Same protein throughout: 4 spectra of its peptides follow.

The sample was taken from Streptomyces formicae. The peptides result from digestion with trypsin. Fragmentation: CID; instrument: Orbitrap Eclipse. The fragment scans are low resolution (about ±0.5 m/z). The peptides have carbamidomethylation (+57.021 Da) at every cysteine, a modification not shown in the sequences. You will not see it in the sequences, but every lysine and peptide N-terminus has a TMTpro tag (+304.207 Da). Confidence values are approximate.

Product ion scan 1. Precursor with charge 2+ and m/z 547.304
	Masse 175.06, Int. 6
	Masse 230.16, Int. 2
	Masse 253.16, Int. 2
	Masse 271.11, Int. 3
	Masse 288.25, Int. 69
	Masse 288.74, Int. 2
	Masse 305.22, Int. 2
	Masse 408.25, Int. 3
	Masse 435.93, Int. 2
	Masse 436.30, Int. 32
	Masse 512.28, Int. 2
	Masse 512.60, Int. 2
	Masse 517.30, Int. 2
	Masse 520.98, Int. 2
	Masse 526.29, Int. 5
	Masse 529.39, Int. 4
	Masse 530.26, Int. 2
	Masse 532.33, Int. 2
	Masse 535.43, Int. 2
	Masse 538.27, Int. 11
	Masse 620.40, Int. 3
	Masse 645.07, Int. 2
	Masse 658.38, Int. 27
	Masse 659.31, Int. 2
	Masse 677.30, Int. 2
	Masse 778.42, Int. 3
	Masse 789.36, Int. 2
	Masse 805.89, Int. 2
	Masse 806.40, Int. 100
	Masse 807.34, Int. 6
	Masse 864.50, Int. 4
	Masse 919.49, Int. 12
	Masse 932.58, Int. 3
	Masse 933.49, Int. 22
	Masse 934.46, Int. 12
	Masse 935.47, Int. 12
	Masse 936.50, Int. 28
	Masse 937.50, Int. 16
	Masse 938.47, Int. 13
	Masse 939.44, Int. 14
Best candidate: MPSGEIR 0.95
Assignments: 175.06: y1 +R; 288.25: y2 +I; 658.38: y6; 436.30: b1 +M; 620.40: b3 +PS; 677.30: b4 +G; 806.40: b5 +E; 919.49: b6 +I; 271.11: y2-NH3; 408.25: a1; 778.42: a5; 538.27: parent-H2O^2; 807.34: b5 isotope

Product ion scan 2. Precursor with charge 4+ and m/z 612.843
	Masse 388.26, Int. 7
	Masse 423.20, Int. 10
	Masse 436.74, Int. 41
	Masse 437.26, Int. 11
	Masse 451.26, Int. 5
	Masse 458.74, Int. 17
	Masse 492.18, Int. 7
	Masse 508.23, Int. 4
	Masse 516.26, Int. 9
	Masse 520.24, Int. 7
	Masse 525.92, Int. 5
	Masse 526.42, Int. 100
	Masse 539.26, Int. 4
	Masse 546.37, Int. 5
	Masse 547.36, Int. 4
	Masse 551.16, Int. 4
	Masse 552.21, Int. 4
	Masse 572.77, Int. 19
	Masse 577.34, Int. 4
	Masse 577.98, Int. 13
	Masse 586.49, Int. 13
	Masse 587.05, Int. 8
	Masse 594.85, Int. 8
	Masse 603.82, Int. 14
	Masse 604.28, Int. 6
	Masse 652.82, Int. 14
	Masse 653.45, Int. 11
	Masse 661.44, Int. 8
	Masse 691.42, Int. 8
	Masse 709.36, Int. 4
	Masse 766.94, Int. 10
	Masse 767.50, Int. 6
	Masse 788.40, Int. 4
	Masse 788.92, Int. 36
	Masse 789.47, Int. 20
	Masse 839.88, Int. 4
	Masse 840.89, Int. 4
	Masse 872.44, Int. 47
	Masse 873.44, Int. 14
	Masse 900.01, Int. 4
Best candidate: IESGPGADIKPGNNMALR 0.99
Assignments: 604.28: y5; 388.26: y7^2 +GN; 872.44: y8 +P; 436.74: y8^2; 652.82: y9^2 +K; 709.36: y10^2 +I; 766.94: y11^2 +D; 691.42: b4; 788.40: b5 +P; 572.77: b9^2; 788.92: b10^2 +K; 873.44: y8 isotope

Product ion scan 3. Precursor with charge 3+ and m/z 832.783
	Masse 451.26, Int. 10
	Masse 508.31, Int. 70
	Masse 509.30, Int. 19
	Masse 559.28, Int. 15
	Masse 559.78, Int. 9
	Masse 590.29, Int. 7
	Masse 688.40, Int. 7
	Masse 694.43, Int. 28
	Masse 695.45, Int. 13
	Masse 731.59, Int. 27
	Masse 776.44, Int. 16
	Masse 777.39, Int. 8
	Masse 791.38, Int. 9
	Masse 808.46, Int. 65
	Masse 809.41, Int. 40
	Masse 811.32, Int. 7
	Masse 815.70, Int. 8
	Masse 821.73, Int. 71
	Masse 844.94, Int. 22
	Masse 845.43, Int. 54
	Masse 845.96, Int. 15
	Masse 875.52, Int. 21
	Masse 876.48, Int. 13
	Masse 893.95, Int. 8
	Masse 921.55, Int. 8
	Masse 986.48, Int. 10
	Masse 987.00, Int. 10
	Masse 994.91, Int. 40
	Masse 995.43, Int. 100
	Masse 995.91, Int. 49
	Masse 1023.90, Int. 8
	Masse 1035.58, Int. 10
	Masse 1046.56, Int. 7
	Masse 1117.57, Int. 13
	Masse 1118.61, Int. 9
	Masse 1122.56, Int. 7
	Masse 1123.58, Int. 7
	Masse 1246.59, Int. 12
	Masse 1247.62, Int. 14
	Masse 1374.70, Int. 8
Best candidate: ATIGEVGNAEQSNINWGK 0.99
Assignments: 451.26: y1 +K; 508.31: y2 +G; 694.43: y3 +W; 808.46: y4 +N; 921.55: y5 +I; 1035.58: y6 +N; 1122.56: y7 +S; 811.32: y12^2; 590.29: b3 +ATI; 776.44: b5 +GE; 875.52: b6 +V; 1046.56: b8 +GN; 1117.57: b9 +A; 559.28: b9^2; 1246.59: b10 +E; 1374.70: b11 +Q; 731.59: b12^2 +S; 845.43: b14^2 +NI; 995.43: b16^2 +NW; 1023.90: b17^2 +G; 791.38: y4-NH3; 986.48: b16-H2O^2 or b16-NH3^2; 509.30: y2 isotope; 695.45: y3 isotope; 777.39: b5 isotope; 809.41: y4 isotope; 876.48: b6 isotope; 1118.61: b9 isotope

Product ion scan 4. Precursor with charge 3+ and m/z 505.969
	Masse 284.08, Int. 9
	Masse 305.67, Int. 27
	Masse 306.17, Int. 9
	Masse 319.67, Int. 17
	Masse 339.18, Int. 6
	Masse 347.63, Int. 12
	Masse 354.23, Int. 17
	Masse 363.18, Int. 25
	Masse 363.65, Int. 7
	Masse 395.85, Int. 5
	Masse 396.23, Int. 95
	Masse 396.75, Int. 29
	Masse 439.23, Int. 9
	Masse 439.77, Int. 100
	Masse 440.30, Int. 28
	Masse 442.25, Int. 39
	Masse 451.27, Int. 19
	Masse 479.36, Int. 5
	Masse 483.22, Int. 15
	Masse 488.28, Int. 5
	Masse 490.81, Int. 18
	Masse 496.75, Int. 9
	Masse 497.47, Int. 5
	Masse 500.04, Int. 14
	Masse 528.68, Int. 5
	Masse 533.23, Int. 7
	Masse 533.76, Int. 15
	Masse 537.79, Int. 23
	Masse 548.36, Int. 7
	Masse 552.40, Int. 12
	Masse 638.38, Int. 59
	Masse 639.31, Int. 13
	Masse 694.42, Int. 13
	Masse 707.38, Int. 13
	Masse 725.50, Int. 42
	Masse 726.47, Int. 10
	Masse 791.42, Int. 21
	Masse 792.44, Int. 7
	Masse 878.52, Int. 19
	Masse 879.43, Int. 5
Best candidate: HPVSPWGK 0.99
Assignments: 451.27: y1 +K; 694.42: y3 +WG; 791.42: y4 +P; 396.23: y4^2; 878.52: y5 +S; 439.77: y5^2; 537.79: y7^2 +PV; 442.25: b1 +H; 638.38: b3 +PV; 319.67: b3^2; 725.50: b4 +S; 363.18: b4^2; 533.76: b7^2 +PWG; 707.38: b4-H2O; 354.23: b4-H2O^2; 500.04: parent-H2O^3; 639.31: b3 isotope; 726.47: b4 isotope; 792.44: y4 isotope; 879.43: y5 isotope

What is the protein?
Large ribosomal subunit protein uL2 (rplB, A0A291QE81).

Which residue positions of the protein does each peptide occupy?
IESGPGADIKPGNNMALR (117-134), MPSGEIR (177-183), ATIGEVGNAEQSNINWGK (191-208), HPVSPWGK (245-252).

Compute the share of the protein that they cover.
Residues covered: 51; residues in the protein: 278; coverage: 18%.